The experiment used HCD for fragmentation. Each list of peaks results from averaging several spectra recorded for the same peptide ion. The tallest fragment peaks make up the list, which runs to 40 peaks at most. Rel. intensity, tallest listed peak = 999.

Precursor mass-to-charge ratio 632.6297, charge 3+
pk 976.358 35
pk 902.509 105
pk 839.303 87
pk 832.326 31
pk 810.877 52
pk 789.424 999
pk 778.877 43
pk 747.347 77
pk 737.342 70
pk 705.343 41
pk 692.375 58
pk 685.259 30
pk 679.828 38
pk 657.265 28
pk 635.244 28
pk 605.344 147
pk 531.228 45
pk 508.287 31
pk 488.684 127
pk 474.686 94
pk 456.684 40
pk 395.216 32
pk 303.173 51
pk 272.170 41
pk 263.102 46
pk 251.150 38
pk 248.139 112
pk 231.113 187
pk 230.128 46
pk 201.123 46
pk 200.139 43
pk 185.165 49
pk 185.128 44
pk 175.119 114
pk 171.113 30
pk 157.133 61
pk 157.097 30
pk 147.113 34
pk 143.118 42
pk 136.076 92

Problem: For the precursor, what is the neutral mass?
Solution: That works out to 1894.867 Da: (m/z − 1.00728) × 3.

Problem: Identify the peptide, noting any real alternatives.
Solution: {"QFFDDGM(+15.99)HLPSPYGIR": "almost certain"}

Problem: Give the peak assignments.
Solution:
175.12  y1
508.29  y4
605.34  y5
303.17  y5++
692.38  y6
789.42  y7
395.22  y7++
902.51  y8
679.83  y12++
737.34  y13++
810.88  y14++
705.34  y13-CH4SO++
778.88  y14-CH4SO++
635.24  b5-H2O
839.30  b7-H2O
976.36  b8-H2O
488.68  b8-H2O++
248.14  a2
143.12  int GI-CO
171.11  int GI
251.15  int HL
263.10  int FD
136.08  Y immonium